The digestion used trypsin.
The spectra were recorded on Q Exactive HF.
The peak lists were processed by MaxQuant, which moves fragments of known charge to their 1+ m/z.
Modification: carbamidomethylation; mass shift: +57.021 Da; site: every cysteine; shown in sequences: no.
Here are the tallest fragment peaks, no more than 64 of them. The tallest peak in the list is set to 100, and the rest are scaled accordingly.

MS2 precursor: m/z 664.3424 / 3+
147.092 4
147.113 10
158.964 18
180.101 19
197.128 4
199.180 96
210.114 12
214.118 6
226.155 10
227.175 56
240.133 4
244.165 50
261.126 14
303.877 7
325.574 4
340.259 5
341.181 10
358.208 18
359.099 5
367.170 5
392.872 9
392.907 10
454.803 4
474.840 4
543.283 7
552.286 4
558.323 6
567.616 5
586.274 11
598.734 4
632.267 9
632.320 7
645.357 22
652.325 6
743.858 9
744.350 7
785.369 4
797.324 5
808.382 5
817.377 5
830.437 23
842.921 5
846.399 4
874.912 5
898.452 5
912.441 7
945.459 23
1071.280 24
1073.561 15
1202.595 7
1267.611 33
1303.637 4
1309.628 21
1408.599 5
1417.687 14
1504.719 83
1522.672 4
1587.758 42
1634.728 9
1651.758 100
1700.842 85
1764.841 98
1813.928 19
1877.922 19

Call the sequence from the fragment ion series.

For precursor m/z 664.3424 and charge 3+: neutral mass 1990.005 Da.

Here is the y series, read from the C-terminus and starting from water plus a proton (19.018):
y1 147.113: +128.095 = K
y2 244.165: +97.052 = P
y3 358.208: +114.043 = N
y5 558.323: +200.115 = a gap that fits L/I + S, or T + V (order open)
y6 645.357: +87.034 = S
y8 830.437: +185.080 = a gap that fits A + N, or G + Q (order open)
y9 945.459: +115.022 = D
y10 1073.561: +128.102 = K
y11 1202.595: +129.034 = E
y12 1303.637: +101.042 = T
y13 1417.687: +114.050 = N
y14 1504.719: +87.032 = S
y15 1651.758: +147.039 = M(+15.99)
y16 1764.841: +113.083 = L/I
y17 1877.922: +113.081 = L/I
From the final y ion to the whole peptide (MH+): 113.09 = L/I

We read the b series from the N-terminus, starting from a proton (1.007):
b2 227.175: +226.168 = maybe L/I + L/I
b3 340.259: +113.084 = L/I

These singly charged ions give only part of the sequence: LLLM(ox)SNTEKD{185.080}S{200.115}NPK. L is written for L/I.

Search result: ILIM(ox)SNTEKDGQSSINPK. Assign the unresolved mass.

185.080 Da is GQ, whose residues add up to 185.080.
200.115 Da is SI, whose residues add up to 200.116.
The whole peptide comes to 1990.004 Da, against 1990.005 measured.

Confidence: 0.99
Annotated peaks:
| m/z | ion |
|---|---|
| 147.113 | y1 |
| 199.180 | a2 |
| 226.155 | y2-H2O |
| 227.175 | b2 |
| 244.165 | y2 |
| 261.126 | internal IM(ox) |
| 340.259 | b3 |
| 341.181 | y3-NH3 |
| 358.208 | y3 |
| 558.323 | y5 |
| 645.357 | y6 |
| 652.325 | y12++ |
| 743.858 | y14-H2O++ |
| 744.350 | y14-NH3++ |
| 817.377 | y15-H2O++ |
| 830.437 | y8 |
| 945.459 | y9 |
| 1073.561 | y10 |
| 1202.595 | y11 |
| 1303.637 | y12 |
| 1417.687 | y13 |
| 1504.719 | y14 |
| 1587.758 | y15-CH4SO |
| 1634.728 | y15-NH3 |
| 1651.758 | y15 |
| 1700.842 | y16-CH4SO |
| 1764.841 | y16 |
| 1813.928 | y17-CH4SO |
| 1877.922 | y17 |